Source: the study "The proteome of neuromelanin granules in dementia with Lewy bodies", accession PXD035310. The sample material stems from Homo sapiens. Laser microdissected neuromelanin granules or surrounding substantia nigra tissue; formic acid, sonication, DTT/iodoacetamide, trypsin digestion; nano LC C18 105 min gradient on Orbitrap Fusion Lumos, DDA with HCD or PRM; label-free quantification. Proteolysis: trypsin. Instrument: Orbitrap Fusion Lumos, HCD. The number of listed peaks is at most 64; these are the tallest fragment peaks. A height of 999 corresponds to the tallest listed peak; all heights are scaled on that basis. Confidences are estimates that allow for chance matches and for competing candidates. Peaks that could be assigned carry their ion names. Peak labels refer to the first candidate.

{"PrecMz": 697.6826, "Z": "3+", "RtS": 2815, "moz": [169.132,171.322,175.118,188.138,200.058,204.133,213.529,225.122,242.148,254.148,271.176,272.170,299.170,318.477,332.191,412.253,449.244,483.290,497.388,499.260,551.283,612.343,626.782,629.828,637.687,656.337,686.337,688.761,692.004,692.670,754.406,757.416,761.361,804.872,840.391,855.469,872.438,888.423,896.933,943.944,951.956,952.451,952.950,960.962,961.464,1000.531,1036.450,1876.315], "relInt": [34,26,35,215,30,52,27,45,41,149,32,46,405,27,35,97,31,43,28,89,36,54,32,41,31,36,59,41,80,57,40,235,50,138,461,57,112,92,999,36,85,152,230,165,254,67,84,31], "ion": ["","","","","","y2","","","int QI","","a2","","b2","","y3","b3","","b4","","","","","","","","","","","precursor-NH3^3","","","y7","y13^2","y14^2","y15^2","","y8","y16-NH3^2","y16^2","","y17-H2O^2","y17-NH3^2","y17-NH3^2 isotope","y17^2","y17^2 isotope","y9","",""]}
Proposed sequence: [+57.0215]-LQIASDENYKDPTNLQGK, 85%
PTMs: carbamidomethylation on the N-terminus
Formula: C89H143N25O33
Calculated monoisotopic mass: 2090.0280 Da
Precursor mass error: -1.0 ppm
Backbone bonds with an ion: 10 of 17
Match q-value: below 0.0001
Organism: Homo sapiens
Order not fixed by the main ion series: D6-Y9, P12-L15, G17-K18